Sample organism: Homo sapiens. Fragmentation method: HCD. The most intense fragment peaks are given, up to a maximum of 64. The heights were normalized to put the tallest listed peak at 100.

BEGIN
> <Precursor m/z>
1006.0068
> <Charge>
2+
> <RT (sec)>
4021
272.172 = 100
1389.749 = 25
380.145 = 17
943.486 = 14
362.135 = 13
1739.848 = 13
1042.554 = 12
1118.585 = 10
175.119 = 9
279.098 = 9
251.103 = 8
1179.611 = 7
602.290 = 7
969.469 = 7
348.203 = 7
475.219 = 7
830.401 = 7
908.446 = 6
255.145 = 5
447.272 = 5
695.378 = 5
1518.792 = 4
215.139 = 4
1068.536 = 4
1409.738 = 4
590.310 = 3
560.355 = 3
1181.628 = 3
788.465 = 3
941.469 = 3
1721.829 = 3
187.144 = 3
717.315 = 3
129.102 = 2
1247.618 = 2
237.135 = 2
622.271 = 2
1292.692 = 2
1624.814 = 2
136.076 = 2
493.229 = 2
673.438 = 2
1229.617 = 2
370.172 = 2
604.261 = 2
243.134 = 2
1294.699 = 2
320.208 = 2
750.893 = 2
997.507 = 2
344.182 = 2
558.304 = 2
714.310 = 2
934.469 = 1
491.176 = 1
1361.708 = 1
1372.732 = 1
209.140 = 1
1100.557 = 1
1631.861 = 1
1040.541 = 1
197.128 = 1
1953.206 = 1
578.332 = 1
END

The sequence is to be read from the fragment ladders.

In neutral form, the 2+ precursor at m/z 1006.0068 has a mass of 2009.999 Da.

y ions: C-terminus first, starting mass water plus a proton (19.018):
y1 175.119: +156.101 = R
y2 272.172: +97.053 = P
y(n) 602.290: +330.118 = residues not identified by this step
y(n) 717.315: +115.025 = D
y(n) 830.401: +113.086 = L/I
y(n) 943.486: +113.085 = L/I
y(n) 1042.554: +99.068 = V
y(n) 1179.611: +137.057 = H
y(n) 1292.692: +113.081 = L/I
y(n) 1389.749: +97.057 = P
y(n) 1518.792: +129.043 = E
From the last y ion up to MH+: 492.21 = residues not identified by this step

From a start of one proton (1.007), the b ions read from the N-terminal end:
b2 279.098: +278.091 = a gap consistent with D + Y, or F + M, or M + M(+15.99)
b3 380.145: +101.047 = T
b4 493.229: +113.084 = L/I
b5 622.271: +129.042 = E
b(n) 969.469: +347.198 = residues not identified by this step
b(n) 1068.536: +99.067 = V
b(n) 1181.628: +113.092 = L/I
b(n) 1294.699: +113.071 = L/I
b(n) 1409.738: +115.039 = D
b(n) 1624.814: +215.076 = a gap consistent with N + T, or Q + S
b(n) 1739.848: +115.034 = D
What remains between the final b ion and the whole peptide (MH+, less water)? 253.15 = a gap consistent with P + R

Combined: [278.091]TLEPLHVLLD[215.076]DPR. These steps give only the mass of each gap. Leu and Ile weigh the same, so both are written L.

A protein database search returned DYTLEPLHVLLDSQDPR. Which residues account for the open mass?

278.091 = DY (calculated 278.090)
215.076 = SQ (calculated 215.091)
Its calculated mass is 2010.006 Da, and the precursor gives 2009.999.

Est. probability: 99%
Fragment assignments:
175.119: y1
272.172: y2
602.290: y5
717.315: y6
830.401: y7
943.486: y8
1042.554: y9
1179.611: y10
590.310: y10^2
1292.692: y11
1389.749: y12
695.378: y12^2
1518.792: y13
279.098: b2
380.145: b3
493.229: b4
622.271: b5
969.469: b8
1068.536: b9
1181.628: b10
1294.699: b11
1409.738: b12
1624.814: b14
1739.848: b15
255.145: y2-17
370.172: y3-17
1372.732: y12-17
750.893: y13-18^2
362.135: b3-18
475.219: b4-18
604.261: b5-18
1721.829: b15-18
251.103: a2
941.469: a8
1040.541: a9
187.144: internal TL-28
197.128: internal TL-18
209.140: internal HV-28
215.139: internal TL
237.135: internal HV
243.134: internal LE
344.182: internal TLE
348.203: internal PLH
447.272: internal PLHV
560.355: internal PLHVL
673.438: internal PLHVLL
136.076: Imm-Y